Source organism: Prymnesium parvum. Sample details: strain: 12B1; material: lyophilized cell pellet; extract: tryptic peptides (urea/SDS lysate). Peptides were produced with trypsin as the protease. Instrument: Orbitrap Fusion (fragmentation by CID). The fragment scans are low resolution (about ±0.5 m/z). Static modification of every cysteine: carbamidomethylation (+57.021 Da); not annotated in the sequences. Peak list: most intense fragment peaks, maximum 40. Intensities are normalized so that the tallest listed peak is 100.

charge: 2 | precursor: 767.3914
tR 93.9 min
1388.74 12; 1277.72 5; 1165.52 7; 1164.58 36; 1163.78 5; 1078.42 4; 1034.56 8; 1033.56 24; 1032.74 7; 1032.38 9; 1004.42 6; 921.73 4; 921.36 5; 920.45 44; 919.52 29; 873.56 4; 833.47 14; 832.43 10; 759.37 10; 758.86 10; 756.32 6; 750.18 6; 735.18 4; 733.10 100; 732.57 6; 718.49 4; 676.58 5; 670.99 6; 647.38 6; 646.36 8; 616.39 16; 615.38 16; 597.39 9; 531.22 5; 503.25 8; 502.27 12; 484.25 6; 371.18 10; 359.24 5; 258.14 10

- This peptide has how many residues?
  Its length is 15 residues.

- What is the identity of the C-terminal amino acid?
  Lysine, K.

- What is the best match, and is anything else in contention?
  SGLIMLSDADGDIVK, near certain

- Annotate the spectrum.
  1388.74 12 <?>; 1277.72 5 <?>; 1165.52 7 <?>; 1164.58 36 <?>; 1163.78 5 <?>; 1078.42 4 <?>; 1034.56 8 <?>; 1033.56 24 <?>; 1032.74 7 <?>; 1032.38 9 <y10 or a11>; 1004.42 6 <?>; 921.73 4 <?>; 921.36 5 <?>; 920.45 44 <?>; 919.52 29 <y9>; 873.56 4 <?>; 833.47 14 <?>; 832.43 10 <y8>; 759.37 10 <prec-NH3^2>; 758.86 10 <?>; 756.32 6 <?>; 750.18 6 <?>; 735.18 4 <?>; 733.10 100 <?>; 732.57 6 <?>; 718.49 4 <?>; 676.58 5 <?>; 670.99 6 <?>; 647.38 6 <?>; 646.36 8 <y6>; 616.39 16 <?>; 615.38 16 <b6>; 597.39 9 <b6-H2O>; 531.22 5 <y5>; 503.25 8 <?>; 502.27 12 <b5>; 484.25 6 <b5-H2O>; 371.18 10 <b4>; 359.24 5 <y3>; 258.14 10 <b3>

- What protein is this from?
  Redoxin domain-containing protein (AB1Y20_017343, A0AB34JK80), residues 190 to 204.

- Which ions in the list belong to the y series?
  y3, y5, y6, y8 and y9.